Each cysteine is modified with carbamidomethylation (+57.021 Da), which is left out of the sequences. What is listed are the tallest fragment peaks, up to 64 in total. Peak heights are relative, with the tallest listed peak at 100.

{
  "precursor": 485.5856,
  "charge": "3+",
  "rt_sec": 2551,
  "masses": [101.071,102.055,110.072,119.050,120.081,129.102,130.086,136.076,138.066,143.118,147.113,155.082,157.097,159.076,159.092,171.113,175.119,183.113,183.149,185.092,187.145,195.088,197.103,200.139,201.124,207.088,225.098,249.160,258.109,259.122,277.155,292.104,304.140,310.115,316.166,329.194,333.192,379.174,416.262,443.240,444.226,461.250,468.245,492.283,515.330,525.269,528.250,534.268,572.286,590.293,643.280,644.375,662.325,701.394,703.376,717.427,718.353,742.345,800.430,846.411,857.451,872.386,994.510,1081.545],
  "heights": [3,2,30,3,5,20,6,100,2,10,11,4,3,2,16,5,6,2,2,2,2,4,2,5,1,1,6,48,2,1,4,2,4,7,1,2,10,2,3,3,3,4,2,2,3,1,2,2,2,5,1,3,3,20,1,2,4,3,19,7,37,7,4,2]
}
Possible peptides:
1. YLPSHGPLEQWK (confidence 0.99)
Chemical formula: C69H99N17O18
Calculated mass: 1453.7354 Da
Share of listed intensity explained: 73%
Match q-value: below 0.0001
Protein match: 60S ribosomal protein L10, putative (G4M0K4)
Residues: 199-210
Species: Schistosoma mansoni
Neutral mass: 1453.735 Da
Order not shown by the fragments: Y1-L2, S4-H5
Identified fragments: 101.071 imm. Q | 102.055 imm. E | 110.072 imm. H | 129.102 y(1)-18 | 130.086 y(1)-17 | 136.076 imm. Y | 147.113 y(1) | 155.082 internal-GP | 157.097 internal-PS-28 | 159.092 imm. W | 185.092 internal-PS | 195.088 internal-HG | 197.103 internal-SH-28 | 207.088 internal-SH-18 | 225.098 internal-SH | 249.160 a(2) | 258.109 internal-EQ | 277.155 b(2) | 316.166 y(2)-17 | 333.192 y(2) | 379.174 internal-PSHG | 443.240 y(3)-18 | 444.226 y(3)-17 | 461.250 y(3) | 468.245 internal-PLEQ | 572.286 y(4)-18 | 590.293 y(4) | 703.376 y(5) | 800.430 y(6) | 857.451 y(7) | 1081.545 y(9)
Probably mixed in: GLVGEVIQR/2 at m/z 485.79, with 171.113 b(2) | 175.119 y(1) | 416.262 y(3) | 515.330 y(4) | 644.375 y(5) | 701.394 y(6)

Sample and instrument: The sample was prepared from Schistosoma mansoni. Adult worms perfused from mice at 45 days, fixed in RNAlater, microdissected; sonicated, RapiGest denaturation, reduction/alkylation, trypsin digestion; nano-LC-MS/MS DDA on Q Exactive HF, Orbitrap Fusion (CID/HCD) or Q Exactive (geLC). Sample conditions: material: esophageal fragment; time: adult, 45 days after mouse infection. Digestion protease: trypsin.